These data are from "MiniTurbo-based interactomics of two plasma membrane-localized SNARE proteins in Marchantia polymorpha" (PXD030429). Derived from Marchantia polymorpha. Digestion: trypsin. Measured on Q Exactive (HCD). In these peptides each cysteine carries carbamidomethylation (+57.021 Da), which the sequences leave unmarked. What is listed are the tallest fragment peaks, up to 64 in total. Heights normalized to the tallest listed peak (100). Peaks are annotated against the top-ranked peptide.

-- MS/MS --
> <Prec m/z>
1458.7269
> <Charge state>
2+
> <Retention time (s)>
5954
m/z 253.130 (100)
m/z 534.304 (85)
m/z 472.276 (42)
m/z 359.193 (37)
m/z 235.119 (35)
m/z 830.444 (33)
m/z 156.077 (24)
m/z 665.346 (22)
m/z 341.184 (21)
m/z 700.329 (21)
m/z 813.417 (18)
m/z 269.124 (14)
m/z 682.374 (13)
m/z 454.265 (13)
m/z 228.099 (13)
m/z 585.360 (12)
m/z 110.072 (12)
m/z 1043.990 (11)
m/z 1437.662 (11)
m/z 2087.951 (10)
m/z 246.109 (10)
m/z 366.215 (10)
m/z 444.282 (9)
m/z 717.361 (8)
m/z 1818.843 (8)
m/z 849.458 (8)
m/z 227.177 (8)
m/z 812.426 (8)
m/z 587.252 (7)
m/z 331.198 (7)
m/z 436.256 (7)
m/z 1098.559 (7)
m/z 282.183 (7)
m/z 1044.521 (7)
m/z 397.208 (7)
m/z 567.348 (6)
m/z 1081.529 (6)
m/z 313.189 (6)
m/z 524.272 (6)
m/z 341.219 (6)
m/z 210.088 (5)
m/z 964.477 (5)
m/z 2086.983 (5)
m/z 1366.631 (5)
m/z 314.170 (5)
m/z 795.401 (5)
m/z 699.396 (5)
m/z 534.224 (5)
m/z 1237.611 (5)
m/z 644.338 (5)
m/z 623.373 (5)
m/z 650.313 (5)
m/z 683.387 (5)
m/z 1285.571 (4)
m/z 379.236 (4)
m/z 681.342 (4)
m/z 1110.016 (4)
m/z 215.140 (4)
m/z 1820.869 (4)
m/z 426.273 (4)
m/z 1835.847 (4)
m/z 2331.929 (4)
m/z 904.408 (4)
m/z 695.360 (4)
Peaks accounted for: y1 +H 156.077, y2 +P 253.130, y3 +L 366.215, y5 +PA 534.304, y6 +M 665.346, y8 +AL 849.458, y9 +D 964.477, y11 +CL 1237.611, y12 +E 1366.631, y13 +A 1437.662, y20 2086.983, y20^2 1043.990, b3 +GST 246.109, b4 +L 359.193, b5 +I 472.276, b6 +I 585.360, b7 +N 699.396, b8 +M 830.444, b11 +PGN 1098.559, y2-H2O 235.119, y15-H2O^2 795.401, b3-H2O 228.099, b4-H2O 341.184, b5-H2O 454.265, b6-H2O 567.348, b7-NH3 682.374, b8-H2O 812.426, b8-NH3 813.417, b11-NH3 1081.529, a4 331.198, a5 444.282, internal TL 215.140, internal LI 227.177, internal PGN 269.124, internal PAL 282.183, internal IIN 341.219, internal PALP 379.236, Imm-H 110.072
First choice: GSTLIINMPGNPNAVAECLDALMPALPH
Confidence in the match: 99%
Molecular formula: C126H206N34O39S3
Monoisotopic mass: 2915.4344 Da
Error: +1.7 ppm
Cleavages seen: 17 of 27
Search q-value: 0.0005
Cleavage: one end was not made by the enzyme
Residues whose order the peaks leave open: G1-T3, P9-N11, P12-V15, C18-L19, A21-L22, P24-A25